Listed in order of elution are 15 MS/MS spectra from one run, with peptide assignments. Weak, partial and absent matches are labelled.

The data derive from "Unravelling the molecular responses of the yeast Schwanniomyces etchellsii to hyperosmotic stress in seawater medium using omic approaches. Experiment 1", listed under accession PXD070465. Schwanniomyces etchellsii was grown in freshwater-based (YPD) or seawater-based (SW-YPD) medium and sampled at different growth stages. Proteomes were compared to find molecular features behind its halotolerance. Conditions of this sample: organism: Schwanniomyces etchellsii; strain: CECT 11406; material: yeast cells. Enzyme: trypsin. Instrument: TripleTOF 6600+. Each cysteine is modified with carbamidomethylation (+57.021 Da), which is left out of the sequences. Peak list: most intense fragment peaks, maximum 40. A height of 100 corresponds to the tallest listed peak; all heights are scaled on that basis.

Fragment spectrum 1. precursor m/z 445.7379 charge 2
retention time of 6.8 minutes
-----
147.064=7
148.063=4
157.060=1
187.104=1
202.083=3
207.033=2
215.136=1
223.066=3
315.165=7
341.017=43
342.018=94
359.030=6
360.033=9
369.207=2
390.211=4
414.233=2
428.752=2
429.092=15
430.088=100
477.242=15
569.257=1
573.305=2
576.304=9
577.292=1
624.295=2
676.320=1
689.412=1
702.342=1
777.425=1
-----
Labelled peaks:
  390.211 y4
  477.242 y5
  576.304 y6
  202.083 b2
  315.165 b3
  414.233 b4
Candidate peptides:
#1 SNLVSASGR (0.90)

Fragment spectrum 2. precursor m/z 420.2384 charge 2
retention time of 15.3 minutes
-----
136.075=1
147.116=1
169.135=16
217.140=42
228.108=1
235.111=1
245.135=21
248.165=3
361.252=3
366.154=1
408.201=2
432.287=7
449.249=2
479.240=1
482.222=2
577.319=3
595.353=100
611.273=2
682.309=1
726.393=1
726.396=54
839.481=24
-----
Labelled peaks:
  147.116 y1
  248.165 y2
  361.252 y3
  432.287 y4
  595.353 y5
  726.393 y6
  245.135 b2
  408.201 b3
  479.240 b4
  217.140 a2
  839.481 precursor
  235.111 internal YA
  366.154 internal MYA
  449.249 internal YALT
  136.075 imm Y
Candidate peptides:
#1 IMYALTK (0.99)

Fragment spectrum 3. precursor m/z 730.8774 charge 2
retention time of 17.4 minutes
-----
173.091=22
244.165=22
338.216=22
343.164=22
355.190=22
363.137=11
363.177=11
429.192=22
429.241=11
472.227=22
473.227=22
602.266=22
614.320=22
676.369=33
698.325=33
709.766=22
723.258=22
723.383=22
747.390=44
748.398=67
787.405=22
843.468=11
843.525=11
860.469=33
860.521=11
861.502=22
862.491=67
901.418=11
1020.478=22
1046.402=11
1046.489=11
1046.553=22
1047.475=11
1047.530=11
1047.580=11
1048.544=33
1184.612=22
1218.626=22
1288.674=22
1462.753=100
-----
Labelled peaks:
  676.369 y6
  747.390 y7
  860.469 y8
  1046.553 y9
  1288.674 y12
  173.091 b2
  843.468 y8-NH3
Candidate peptides:
#1 ATAGNWIASQTVNK (0.90)

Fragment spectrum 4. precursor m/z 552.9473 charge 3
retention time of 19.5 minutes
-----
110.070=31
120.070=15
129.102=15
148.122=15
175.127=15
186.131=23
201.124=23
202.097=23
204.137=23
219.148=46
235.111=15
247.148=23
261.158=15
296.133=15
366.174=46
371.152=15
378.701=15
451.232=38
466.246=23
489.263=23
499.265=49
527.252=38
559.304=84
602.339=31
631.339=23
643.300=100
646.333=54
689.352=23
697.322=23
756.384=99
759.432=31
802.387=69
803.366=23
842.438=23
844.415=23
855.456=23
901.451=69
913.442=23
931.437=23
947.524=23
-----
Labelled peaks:
  643.300 y5
  756.384 y6
  378.701 y6^2+
  855.456 y7
  646.333 y11^2+
  366.174 b3
  802.387 b7
  901.451 b8
  451.232 b8^2+
  499.265 b9-NH3^2+
  201.124 a2
  110.070 imm H
Candidate peptides:
#1 DIHPPQNVLEAMHR (0.90)

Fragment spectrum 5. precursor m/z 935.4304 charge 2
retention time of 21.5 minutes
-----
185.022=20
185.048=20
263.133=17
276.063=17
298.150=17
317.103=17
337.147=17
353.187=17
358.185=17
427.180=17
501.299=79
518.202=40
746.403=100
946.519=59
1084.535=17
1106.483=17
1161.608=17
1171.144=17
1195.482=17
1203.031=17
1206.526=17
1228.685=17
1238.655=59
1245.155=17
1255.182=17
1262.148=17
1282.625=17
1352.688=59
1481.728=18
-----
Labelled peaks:
  501.299 y5
  746.403 y8
  946.519 y10
  1352.688 y13
  1481.728 y14
  276.063 b2
  518.202 b4
  1195.482 b10
Candidate peptides:
#1 DCLEDYQSLASSPTGVK (0.90)

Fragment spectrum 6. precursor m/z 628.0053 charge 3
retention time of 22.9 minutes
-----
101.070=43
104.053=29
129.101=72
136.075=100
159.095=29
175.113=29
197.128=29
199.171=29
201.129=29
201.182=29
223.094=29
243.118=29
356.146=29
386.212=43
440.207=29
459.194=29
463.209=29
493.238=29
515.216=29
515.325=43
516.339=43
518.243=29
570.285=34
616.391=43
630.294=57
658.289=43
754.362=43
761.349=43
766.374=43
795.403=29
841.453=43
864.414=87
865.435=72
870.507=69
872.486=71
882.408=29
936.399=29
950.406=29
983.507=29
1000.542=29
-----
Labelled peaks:
  515.325 y4
  872.486 y7
  1000.542 y8
  841.453 y15^2+
  570.285 b11^2+
  983.507 y8-NH3
  101.070 imm Q
Candidate peptides:
#1 SIHITGVSSQEDLNLIR (0.90)

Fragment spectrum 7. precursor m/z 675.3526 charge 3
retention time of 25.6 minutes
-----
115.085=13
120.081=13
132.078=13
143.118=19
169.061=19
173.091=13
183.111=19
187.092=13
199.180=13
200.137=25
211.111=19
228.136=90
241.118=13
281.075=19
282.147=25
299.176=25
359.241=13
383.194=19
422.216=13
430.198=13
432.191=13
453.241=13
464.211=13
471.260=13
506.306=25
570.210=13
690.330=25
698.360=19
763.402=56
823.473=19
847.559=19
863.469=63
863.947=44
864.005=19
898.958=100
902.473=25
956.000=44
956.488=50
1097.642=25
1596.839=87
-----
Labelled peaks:
  359.241 y3
  506.306 y4
  763.402 y13^2+
  1596.839 y14
  898.958 y16^2+
  956.000 y17^2+
  228.136 b2
  299.176 b3
  211.111 b2-NH3
  282.147 b3-NH3
  200.137 a2
  120.081 imm F
Candidate peptides:
#1 LNAEAADNESYKLVFLAR (0.90)

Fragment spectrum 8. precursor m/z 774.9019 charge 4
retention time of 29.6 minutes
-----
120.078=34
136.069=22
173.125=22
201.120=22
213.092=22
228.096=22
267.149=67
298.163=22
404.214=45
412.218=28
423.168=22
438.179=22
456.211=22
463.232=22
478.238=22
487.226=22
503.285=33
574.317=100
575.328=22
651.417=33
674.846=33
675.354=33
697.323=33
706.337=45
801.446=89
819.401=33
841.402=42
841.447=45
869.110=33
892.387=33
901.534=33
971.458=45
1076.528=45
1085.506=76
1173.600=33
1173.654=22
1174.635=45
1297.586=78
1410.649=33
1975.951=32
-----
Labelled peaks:
  404.214 y4
  503.285 y5
  574.317 y6
  801.446 y8
  1173.600 y12
  478.238 b5
  971.458 b9
  1085.506 b10
  1297.586 b12
  1410.649 b13
  201.120 y2-NH3
  697.323 b13-NH3^2+
Candidate peptides:
#1 GGYTVHQVENPDIIIVSTGSEVNIAVEGAK (0.90)

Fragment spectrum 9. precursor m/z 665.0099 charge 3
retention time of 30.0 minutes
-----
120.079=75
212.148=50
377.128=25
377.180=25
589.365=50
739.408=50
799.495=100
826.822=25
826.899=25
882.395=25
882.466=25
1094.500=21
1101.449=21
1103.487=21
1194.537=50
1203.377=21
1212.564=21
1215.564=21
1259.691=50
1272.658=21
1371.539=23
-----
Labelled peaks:
  589.365 y5
  799.495 y7
  1259.691 y12
  1194.537 b11
  120.079 imm F
Candidate peptides:
#1 FLMNMPSSTGQPITVELK (0.60)
#2 another sequence or form (0.40)

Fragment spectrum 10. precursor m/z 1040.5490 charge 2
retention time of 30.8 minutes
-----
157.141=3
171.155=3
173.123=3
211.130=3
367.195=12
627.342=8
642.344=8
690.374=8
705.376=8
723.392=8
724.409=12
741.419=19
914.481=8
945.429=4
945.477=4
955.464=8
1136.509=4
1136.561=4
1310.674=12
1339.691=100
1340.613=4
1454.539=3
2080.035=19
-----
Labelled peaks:
  367.195 y3
  627.342 y5
  1339.691 y12
  642.344 b7
  741.419 b8
  723.392 b8-H2O
Candidate peptides:
#1 TVSSGPLVPQLSGETFLYGK (0.60)
#2 another sequence or form (0.40)

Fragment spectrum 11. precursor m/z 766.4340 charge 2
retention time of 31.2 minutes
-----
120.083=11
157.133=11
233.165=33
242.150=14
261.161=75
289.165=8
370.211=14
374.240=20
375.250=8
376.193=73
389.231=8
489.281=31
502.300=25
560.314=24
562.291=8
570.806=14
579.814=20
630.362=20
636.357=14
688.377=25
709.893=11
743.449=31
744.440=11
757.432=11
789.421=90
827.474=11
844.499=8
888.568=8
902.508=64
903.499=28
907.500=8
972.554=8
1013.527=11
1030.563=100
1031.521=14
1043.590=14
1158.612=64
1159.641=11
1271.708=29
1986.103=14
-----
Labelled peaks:
  289.165 y2
  376.193 y3
  489.281 y4
  560.314 y5
  688.377 y6
  789.421 y7
  902.508 y8
  1030.563 y9
  1158.612 y10
  579.814 y10^2+
  1271.708 y11
  636.357 y11^2+
  709.893 y12^2+
  261.161 b2
  374.240 b3
  502.300 b4
  630.362 b5
  743.449 b6
  844.499 b7
  972.554 b8
  1043.590 b9
  1013.527 y9-NH3
  570.806 y10-H2O^2+
  827.474 b7-NH3
  233.165 a2
  757.432 precursor-H2O^2+
  242.150 internal IQ
  370.211 internal IQQ
  120.083 imm F
Candidate peptides:
#1 IFIQQLTQAISNR (0.99)

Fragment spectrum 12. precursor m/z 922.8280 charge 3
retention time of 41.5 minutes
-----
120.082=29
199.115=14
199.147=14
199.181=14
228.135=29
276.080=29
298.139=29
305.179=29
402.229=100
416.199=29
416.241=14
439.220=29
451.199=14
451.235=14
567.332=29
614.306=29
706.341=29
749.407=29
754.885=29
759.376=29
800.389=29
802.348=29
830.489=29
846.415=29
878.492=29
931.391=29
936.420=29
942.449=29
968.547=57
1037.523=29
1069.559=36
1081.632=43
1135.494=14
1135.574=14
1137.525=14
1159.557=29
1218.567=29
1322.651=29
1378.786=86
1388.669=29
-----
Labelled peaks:
  305.179 y3
  402.229 y4
  968.547 y9
  1081.632 y10
  1069.559 b10-H2O
  199.181 a2
  298.139 internal PAE
  120.082 imm F
Candidate peptides:
#1 LIFDIVNGSQSDVPAELPGWLIPASK (0.60)
#2 another sequence or form (0.40)

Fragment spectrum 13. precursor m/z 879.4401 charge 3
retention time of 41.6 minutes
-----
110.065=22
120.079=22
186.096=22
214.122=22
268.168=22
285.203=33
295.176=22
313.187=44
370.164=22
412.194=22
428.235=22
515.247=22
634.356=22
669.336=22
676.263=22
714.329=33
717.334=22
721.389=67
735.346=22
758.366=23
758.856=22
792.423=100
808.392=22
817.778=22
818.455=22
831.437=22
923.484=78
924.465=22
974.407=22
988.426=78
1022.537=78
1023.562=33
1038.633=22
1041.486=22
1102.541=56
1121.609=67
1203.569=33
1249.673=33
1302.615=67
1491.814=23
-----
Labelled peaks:
  634.356 y6
  721.389 y7
  792.423 y8
  923.484 y9
  1022.537 y10
  1121.609 y11
  1249.673 y13
  313.187 b3
  988.426 b9
  295.176 b3-H2O
  120.079 imm F
Candidate peptides:
#1 QAIPSFNDDIQGTGAVVMASMTAALK (0.90)

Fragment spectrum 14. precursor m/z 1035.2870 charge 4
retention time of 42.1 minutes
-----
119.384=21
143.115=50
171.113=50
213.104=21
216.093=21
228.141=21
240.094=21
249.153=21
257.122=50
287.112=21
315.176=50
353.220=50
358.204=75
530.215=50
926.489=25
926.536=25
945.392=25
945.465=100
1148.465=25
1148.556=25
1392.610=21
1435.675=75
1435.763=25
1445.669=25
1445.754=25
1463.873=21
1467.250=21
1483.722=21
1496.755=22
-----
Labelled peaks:
  358.204 y3
  945.465 y9
  1435.675 y13
  171.113 b2
  926.489 b9
  1467.250 b28^2+
  353.220 internal IAPA
Candidate peptides:
#1 AVSNVNDIIAPALIKANLDLTNQQSVDDFLNSLDGTPNK (0.60)
#2 another sequence or form (0.40)

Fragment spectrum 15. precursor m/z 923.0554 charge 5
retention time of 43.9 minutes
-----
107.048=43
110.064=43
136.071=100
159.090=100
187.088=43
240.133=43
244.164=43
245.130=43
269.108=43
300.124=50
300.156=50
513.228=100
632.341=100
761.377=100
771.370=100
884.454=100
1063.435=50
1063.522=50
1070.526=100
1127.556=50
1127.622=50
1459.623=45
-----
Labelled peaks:
  632.341 y5
  761.377 y6
  771.370 b7
  884.454 b8
  1070.526 b9
  300.156 internal IAD
  159.090 imm W
Candidate peptides:
#1 KLNDEGNLWYSGQYRPIYSQEAIADLAHVIEEFELENTR (0.60)
#2 another sequence or form (0.40)